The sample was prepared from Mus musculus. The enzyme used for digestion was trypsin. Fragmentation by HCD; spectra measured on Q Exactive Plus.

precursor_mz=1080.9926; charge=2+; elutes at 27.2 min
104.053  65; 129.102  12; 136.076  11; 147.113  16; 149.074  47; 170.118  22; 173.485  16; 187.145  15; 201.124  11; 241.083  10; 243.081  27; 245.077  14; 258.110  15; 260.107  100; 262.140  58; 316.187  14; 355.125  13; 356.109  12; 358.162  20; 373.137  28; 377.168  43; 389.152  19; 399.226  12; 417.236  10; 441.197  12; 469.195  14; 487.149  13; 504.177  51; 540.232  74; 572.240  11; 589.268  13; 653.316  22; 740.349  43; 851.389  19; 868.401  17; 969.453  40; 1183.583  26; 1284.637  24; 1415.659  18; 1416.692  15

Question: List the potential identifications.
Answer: MQEDIEMTK(hib)TQSIYDDK
Confidence: 90%
Also possible: none in contention

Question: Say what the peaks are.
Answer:
- 147.113: y1
- 262.140: y2
- 377.168: y3
- 540.232: y4
- 653.316: y5
- 740.349: y6
- 868.401: y7
- 969.453: y8
- 1183.583: y9
- 1284.637: y10
- 1415.659: y11
- 260.107: b2
- 389.152: b3
- 504.177: b4
- 129.102: y1-H2O
- 851.389: y7-NH3
- 243.081: b2-NH3
- 487.149: b4-NH3
- 201.124: internal SI
- 245.077: internal ED
- 258.110: internal QE
- 316.187: internal TK(hib)
- 355.125: internal QED-H2O
- 358.162: internal EDI
- 373.137: internal QED
- 399.226: internal TK(hib)T-H2O
- 417.236: internal TK(hib)T
- 104.053: Imm-M
- 136.076: Imm-Y